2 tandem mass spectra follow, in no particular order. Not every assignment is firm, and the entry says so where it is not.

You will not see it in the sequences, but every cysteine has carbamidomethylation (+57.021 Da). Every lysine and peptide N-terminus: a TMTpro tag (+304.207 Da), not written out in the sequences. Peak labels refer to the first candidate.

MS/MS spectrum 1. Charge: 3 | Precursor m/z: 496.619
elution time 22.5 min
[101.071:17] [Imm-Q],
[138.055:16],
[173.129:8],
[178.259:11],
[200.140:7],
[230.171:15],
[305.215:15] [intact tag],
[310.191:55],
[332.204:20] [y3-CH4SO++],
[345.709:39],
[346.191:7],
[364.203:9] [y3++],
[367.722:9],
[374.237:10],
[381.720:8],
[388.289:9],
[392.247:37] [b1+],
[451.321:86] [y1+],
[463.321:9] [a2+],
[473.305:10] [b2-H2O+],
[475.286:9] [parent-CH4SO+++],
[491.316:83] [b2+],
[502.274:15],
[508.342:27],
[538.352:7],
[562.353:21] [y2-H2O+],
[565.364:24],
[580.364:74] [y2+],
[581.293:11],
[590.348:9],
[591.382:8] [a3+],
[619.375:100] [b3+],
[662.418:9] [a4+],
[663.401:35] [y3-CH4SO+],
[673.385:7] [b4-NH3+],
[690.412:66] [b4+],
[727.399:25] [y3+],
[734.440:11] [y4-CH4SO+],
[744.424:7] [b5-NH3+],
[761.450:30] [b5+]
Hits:
1. SVQAAM(ox)EK 99%
Modified residues: oxidation on M6
Share of listed intensity explained: 71%

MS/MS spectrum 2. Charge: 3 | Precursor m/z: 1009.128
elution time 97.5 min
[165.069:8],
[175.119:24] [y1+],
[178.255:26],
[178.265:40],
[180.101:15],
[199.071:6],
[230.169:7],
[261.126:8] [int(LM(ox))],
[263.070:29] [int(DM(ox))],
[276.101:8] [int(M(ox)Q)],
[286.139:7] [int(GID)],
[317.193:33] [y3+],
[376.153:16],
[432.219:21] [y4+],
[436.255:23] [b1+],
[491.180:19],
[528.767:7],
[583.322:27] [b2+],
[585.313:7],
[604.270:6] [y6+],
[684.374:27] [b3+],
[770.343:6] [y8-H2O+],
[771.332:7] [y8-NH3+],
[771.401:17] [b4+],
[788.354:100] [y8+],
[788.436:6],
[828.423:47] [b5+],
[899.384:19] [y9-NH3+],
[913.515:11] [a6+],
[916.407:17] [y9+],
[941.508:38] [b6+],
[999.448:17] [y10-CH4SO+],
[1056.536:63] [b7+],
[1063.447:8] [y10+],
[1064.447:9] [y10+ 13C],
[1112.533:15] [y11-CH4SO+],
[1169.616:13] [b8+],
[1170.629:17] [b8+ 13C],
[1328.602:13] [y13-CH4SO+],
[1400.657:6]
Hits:
1. MFTSGIDLMDM(ox)ASELM(ox)QPSGDDAAR 55%
2. MFTSGIDLM(ox)DMASELM(ox)QPSGDDAAR 40%
Same sequence; the site is what is uncertain.

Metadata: Derived from Mus musculus. Proteins were proteolysed with trypsin. The fragmentation method was HCD, and the measurements were made on Orbitrap Fusion Lumos.